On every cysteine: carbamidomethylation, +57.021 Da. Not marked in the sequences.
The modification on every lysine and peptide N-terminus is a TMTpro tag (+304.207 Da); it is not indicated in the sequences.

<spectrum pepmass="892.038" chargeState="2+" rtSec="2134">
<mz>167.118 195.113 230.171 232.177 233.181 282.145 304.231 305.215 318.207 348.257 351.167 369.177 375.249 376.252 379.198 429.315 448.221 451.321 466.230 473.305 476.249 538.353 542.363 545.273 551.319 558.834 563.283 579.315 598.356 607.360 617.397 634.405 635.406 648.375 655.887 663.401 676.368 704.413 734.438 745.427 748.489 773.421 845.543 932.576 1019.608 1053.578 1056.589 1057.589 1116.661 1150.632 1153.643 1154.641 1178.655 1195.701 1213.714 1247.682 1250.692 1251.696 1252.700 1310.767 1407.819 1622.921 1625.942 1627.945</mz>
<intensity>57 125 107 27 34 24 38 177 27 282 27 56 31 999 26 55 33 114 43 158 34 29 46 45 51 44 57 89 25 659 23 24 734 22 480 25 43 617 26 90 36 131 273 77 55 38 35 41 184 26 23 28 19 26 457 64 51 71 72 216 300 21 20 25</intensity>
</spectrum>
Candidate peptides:
#1 APPPPSSPLPSK | high
Mods: only the fixed ones; Chemical formula: C70[13C]14H137N15[15N]4O22; Theoretical neutral mass: 1782.0537 Da; Matched intensity: 83%; Bond coverage: 11 of 11; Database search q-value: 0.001; Source protein: Ubiquitin-associated protein 2-like (UBAP2L, Q14157); Precursor neutral mass: 1782.061 Da; Peptide ends: one end was not made by the enzyme; Order not fixed by the main ion series: none
Annotated peaks: 167.118 internal PP-CO | 195.113 internal PP | 282.145 internal PPS | 305.215 whole tag | 348.257 a1 | 369.177 internal PPSS | 376.252 b1 | 379.198 internal PPPS | 451.321 y1 | 466.230 internal PPPSS | 473.305 b2 | 476.249 internal PPPPS | 538.353 y2 | 542.363 a3 | 558.834 y8²⁺ | 563.283 internal PPPPSS | 579.315 internal PPSSPL | 598.356 y9-H2O²⁺ | 607.360 y9²⁺ | 617.397 y3-H2O | 635.406 y3 | 655.887 y10²⁺ | 704.413 y11²⁺ | 748.489 y4 | 845.543 y5 | 932.576 y6 | 1019.608 y7 | 1116.661 y8 | 1195.701 y9-H2O | 1213.714 y9 | 1310.767 y10 | 1407.819 y11

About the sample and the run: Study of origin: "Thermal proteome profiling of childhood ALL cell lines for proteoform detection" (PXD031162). Sample organism: Homo sapiens. Experimental condition: material: cells; health: childhood B cell precursor acute lymphoblastic leukemia; extract: soluble protein after heat treatment; fraction: 56. The sample was digested using trypsin. The fragmentation method was HCD, and the measurements were made on Q Exactive HF.